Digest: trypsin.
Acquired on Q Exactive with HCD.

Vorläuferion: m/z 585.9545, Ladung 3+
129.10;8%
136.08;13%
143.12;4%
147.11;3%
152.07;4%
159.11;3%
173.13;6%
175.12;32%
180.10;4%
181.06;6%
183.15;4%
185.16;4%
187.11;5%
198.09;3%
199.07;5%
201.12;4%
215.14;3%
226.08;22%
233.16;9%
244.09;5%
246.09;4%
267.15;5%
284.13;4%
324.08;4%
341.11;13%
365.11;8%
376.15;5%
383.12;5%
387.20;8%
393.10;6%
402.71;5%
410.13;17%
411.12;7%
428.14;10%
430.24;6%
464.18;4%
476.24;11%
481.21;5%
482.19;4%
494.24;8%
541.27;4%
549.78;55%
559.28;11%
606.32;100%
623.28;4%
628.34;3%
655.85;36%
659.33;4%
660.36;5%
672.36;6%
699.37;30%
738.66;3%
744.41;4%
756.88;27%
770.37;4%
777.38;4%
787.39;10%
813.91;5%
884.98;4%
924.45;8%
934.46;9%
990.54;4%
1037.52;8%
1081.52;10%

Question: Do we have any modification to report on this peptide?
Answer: No, none.

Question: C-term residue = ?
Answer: Arginine, symbol R.

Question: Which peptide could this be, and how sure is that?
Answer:
1) ENDSVIFFNFRPDR	99%

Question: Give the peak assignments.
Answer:
  159.11 internal SV-CO
  175.12 y1
  187.11 internal SV
  226.08 b2-H2O
  244.09 b2
  341.11 b3-H2O
  387.20 y3
  402.71 y6++
  428.14 b4-H2O
  476.24 y7++
  549.78 y8++
  606.32 y9++
  655.85 y10++
  672.36 y5-H2O
  699.37 y11++
  756.88 y12++
  787.39 y6-NH3
  813.91 y13++
  934.46 y7-NH3
  1081.52 y8-NH3

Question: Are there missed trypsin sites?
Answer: No missed cleavages.

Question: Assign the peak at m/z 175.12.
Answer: What appears at m/z 175.12 is y1, namely the last residue (R), charge 1+.

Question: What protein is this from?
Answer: 2,3-bisphosphoglycerate-independent phosphoglycerate mutase (gpmI, B0MGC9, Anaerostipes caccae), residues 257 to 270.